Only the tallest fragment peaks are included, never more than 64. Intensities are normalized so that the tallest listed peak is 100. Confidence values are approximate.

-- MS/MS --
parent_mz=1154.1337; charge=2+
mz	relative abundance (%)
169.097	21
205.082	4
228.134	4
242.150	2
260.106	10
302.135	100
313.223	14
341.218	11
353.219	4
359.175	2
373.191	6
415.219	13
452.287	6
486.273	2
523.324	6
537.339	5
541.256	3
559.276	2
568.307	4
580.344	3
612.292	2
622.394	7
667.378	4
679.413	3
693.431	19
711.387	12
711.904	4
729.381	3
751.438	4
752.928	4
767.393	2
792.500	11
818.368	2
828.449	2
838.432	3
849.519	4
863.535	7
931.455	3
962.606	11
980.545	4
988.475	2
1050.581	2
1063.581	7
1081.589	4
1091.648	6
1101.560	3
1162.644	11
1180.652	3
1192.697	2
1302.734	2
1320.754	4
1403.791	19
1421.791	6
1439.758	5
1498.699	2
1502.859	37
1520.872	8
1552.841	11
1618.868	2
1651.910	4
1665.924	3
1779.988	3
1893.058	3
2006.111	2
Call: LGGIPVGVVAVETQTVMQIIPAD
Reliability: very strong
Modifications: none; Molecular formula: C103H175N25O32S; Theoretical neutral mass: 2306.2556 Da; Explained intensity: 72%; Precursor neutral mass: 2306.253 Da; Termini: one end was not made by the enzyme; Order not shown by the fragments: L1-G3, P5-V6, G7-V8, Q18-I19, A22-D23
Fragment assignments:
205.082  y2
302.135  y3
415.219  y4
228.134  b3
341.218  b4
537.339  b6
693.431  b8
792.500  b9
863.535  b10
962.606  b11
1091.648  b12
1192.697  b13
1320.754  b14
1421.791  b15
1520.872  b16
1651.910  b17
1893.058  b19
1302.734  b14-H2O
1403.791  b15-H2O
1502.859  b16-H2O
313.223  a4
169.097  internal PA
242.150  internal QI
260.106  internal MQ
353.219  internal PVGV
359.175  internal VMQ
373.191  internal MQI
452.287  internal QIIP
486.273  internal MQII
523.324  internal PVGVVA

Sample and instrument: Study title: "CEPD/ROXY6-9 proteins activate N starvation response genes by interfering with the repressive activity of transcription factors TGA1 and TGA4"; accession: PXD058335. The sample was sourced from Arabidopsis thaliana. Sample conditions: strain: Col-0; material: root; treatment: biotin 150 µM, 1 h; extract: streptavidin pull-down of biotinylated proteins. Digestion enzyme: trypsin. What were the spectra measured on? Q Exactive HF. Fragment m/z values are singly charged equivalents where a charge could be assigned, and as recorded otherwise.